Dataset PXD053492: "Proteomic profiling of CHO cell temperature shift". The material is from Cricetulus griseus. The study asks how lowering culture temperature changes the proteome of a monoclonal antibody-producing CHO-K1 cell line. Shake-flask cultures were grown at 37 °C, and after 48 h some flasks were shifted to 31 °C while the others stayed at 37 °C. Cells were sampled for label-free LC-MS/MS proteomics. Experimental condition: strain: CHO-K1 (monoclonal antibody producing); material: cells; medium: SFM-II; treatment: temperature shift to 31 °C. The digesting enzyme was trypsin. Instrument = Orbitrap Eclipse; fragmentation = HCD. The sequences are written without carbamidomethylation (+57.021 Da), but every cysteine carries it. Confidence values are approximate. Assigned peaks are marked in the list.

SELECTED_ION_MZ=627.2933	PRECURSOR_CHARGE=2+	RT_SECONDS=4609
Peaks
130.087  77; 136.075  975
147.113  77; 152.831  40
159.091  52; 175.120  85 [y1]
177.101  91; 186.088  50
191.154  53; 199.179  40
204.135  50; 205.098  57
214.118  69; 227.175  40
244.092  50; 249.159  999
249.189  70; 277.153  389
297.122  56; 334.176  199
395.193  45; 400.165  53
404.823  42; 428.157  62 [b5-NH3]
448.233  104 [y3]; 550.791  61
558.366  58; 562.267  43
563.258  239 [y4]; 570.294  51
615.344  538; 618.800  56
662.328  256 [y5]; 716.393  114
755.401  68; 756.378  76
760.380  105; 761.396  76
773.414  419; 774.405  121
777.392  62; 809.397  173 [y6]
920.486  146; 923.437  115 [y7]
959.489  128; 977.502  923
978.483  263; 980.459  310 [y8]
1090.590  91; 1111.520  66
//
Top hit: AAMGNFVDLCR
Confidence: good, 90%
Next best: n/a
Modifications: only the fixed ones
Monoisotopic mass: 1252.5693 Da
Mass error: +2.2 ppm
Matched intensity: 16%
Bonds covered: 7 of 10
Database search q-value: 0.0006
Organism: Cricetulus griseus
Neutral mass: 1252.572 Da
Stretches of unproven order: A1-M3, L9-C10